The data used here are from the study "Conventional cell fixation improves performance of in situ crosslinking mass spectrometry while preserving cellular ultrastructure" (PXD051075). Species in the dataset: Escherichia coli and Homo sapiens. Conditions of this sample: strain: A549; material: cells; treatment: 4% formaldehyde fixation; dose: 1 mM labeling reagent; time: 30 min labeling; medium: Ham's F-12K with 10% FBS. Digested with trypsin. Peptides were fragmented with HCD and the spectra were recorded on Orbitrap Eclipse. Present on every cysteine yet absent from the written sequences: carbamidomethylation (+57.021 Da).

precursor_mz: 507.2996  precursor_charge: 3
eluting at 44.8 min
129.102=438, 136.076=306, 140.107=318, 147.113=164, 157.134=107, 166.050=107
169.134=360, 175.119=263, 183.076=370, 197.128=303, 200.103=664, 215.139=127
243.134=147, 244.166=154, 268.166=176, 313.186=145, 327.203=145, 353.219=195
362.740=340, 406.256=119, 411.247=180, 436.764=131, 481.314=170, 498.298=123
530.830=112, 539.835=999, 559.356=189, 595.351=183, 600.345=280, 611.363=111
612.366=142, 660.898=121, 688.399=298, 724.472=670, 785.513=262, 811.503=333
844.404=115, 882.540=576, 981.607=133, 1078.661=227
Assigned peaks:
147.113  y1 +K
244.166  y2 +P
724.472  y6
362.740  y6++
811.503  y7 +S
406.256  y7++
882.540  y8 +A
981.607  y9 +V
1078.661  y10 +P
539.835  y10++
660.898  y12++ +LE
200.103  b2 +AQ
313.186  b3 +L
129.102  y1-H2O
530.830  y10-H2O++
595.351  y11-H2O++
183.076  b2-NH3
169.134  PV-CO internal
197.128  PV internal
215.139  LE-CO internal
243.134  LE internal
268.166  PVA internal
353.219  PAK[Propionyl] internal
481.314  PAK[Propionyl]K internal
Candidate: AQLEPVASPAK[Propionyl]KPK
Conf.: weak, 45%
Lower-ranked matches: AQLEPVASPAKK[Propionyl]PK, weak, 40%
The fragments leave the site open.
Protein: Plectin (PLEC, Q15149)
Measured neutral mass: 1518.877 Da